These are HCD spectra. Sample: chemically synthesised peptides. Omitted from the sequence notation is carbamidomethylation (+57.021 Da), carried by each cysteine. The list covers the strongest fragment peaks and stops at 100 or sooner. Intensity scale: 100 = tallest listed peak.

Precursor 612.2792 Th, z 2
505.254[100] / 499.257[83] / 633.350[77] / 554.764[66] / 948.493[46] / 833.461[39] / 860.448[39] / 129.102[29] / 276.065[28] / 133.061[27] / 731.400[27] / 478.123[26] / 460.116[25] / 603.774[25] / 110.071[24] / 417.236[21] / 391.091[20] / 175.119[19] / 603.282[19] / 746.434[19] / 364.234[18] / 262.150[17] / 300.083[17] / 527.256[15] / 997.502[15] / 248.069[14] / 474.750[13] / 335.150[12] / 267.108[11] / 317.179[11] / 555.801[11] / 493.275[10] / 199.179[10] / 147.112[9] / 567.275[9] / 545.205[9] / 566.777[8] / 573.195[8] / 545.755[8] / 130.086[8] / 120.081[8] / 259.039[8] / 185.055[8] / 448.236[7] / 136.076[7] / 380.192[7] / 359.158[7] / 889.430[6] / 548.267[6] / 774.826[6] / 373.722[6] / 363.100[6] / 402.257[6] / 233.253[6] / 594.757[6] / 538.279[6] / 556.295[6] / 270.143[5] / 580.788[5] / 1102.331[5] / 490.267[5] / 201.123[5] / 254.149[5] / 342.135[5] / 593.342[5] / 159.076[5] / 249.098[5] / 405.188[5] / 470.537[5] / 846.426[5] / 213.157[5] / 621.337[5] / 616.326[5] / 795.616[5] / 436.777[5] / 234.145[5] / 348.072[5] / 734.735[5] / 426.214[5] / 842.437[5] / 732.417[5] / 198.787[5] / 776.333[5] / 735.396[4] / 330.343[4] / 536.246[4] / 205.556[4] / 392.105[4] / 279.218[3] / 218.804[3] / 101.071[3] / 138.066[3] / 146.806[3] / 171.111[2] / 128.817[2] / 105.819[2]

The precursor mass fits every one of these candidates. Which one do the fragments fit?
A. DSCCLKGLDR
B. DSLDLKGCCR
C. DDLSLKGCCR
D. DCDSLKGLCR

D - DCDSLKGLCR.

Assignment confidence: confident
Assigned peaks: 171.11 is int GL, 175.12 is y1, 201.12 is int SL, 248.07 is a2, 276.07 is b2, 317.18 is y5(2+), 335.15 is y2, 363.10 is a3, 373.72 is y6(2+), 391.09 is b3, 417.24 is y7(2+), 448.24 is y3, 460.12 is b4-H2O, 474.75 is y8(2+), 478.12 is b4, 505.25 is y4, 545.76 is y9-H2O(2+), 554.76 is y9(2+), 573.20 is b5-H2O, 603.28 is precursor-H2O(2+), 603.77 is precursor-NH3(2+), 616.33 is y5-NH3, 633.35 is y5, 746.43 is y6, 776.33 is b7, 833.46 is y7, 948.49 is y8